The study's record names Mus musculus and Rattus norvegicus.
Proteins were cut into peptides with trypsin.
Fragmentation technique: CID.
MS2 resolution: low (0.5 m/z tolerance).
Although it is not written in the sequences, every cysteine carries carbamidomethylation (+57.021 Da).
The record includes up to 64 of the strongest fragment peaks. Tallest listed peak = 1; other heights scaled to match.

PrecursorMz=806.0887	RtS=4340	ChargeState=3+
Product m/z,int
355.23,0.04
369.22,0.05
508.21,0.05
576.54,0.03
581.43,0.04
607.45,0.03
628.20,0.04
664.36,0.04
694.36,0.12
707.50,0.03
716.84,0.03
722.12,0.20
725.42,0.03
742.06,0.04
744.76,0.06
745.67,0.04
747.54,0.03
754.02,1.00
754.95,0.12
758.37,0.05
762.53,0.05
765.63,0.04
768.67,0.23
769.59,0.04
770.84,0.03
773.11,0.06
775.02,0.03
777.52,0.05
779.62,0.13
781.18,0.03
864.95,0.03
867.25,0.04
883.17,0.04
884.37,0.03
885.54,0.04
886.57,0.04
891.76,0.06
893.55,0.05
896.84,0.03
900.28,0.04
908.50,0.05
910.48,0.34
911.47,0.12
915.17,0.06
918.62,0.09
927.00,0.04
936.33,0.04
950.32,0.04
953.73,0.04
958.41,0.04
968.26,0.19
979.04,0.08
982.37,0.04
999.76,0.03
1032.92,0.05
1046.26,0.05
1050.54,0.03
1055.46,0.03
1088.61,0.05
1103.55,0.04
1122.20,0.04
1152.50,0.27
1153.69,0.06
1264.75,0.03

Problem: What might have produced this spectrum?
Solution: IPDGVVTLDPKEPFTISVWM(ox)R (0.98)

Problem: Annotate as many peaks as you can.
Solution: 508.21: y3, 581.43: b6, 664.36: b7-H2O, 694.36: y5, 754.02: y12^2+, 768.67: y20^3+, 908.50: y7, 910.48: b9, 911.47: b9 iso1, 918.62: y15^2+, 968.26: y16^2+, 1055.46: y8, 1103.55: y19^2+, 1152.50: y9, 1153.69: y9 iso1, 1264.75: b12

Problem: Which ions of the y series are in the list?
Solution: y3, y5, y7, y8, y9, y12, y15, y16, y19 and y20.

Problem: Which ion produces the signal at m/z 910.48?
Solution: m/z 910.48 is b9: the first 9 residues (IPDGVVTLD), charge 1+.

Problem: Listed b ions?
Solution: b6, b9 and b12.

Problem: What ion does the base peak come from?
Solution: Peak m/z 754.02 -> y12^2+: the last 12 residues (PKEPFTISVWMR), charge 2+.